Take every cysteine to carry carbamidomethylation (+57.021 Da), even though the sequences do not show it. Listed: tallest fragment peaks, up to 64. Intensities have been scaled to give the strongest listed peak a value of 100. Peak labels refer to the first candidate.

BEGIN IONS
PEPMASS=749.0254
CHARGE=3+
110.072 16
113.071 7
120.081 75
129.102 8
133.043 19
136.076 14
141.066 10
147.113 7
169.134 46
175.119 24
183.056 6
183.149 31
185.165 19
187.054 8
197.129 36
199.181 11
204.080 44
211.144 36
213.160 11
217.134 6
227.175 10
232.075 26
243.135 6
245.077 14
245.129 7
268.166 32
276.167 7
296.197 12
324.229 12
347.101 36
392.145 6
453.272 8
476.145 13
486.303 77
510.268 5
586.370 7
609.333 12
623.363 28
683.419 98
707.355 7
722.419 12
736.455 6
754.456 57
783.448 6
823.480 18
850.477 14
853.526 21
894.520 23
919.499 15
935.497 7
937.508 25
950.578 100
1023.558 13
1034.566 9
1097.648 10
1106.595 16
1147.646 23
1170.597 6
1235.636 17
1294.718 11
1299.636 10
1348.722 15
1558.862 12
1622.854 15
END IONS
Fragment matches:
- H immonium, 110.07
- F immonium, 120.08
- a(1), 133.04
- y(1), 175.12
- a(2), 204.08
- b(2), 232.08
- y(2), 276.17
- int. PLL, 324.23
- b(3), 347.10
- int. DEF, 392.15
- int. PLLE, 453.27
- b(4), 476.15
- y(4), 486.30
- y(5), 623.36
- y(7), 823.48
- y(8), 894.52
- y(9), 1023.56
- y(10)-CH4SO, 1106.60
- y(10), 1170.60
- y(11)-CH4SO, 1235.64
- y(11), 1299.64
- y(12)-CH4SO, 1348.72
- y(14)-CH4SO, 1558.86
- y(14), 1622.85
Possible sequences:
1. CADEFPLLEM[Oxidation]EASLHPITR [99%]
Theoretical neutral mass: 2244.0555 Da; Error: -0.5 ppm; Intensity explained: 41%; Cleavages seen: 13 of 18; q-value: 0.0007; Precursor neutral mass: 2244.054 Da; Order taken from the database: C1-A2, P6-L8, S13-L14, P16-I17

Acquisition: Species listed for the study: Spodoptera frugiperda and Trichoplusia ni. Proteogenomic resource study building genome assemblies and gene predictions for the insect cell lines Sf21 (Spodoptera frugiperda) and High Five (Trichoplusia ni). Deep proteomes of each cell line were acquired to validate predicted genes; there is no experimental treatment. Conditions of this sample: strain: Sf21; material: cells; extract: tryptic peptides, high pH reversed-phase prefractionated; method: MaxQuant Andromeda peak list, HCD FTMS. Digestion: trypsin. The peak lists were processed by MaxQuant, which moves fragments of known charge to their 1+ m/z.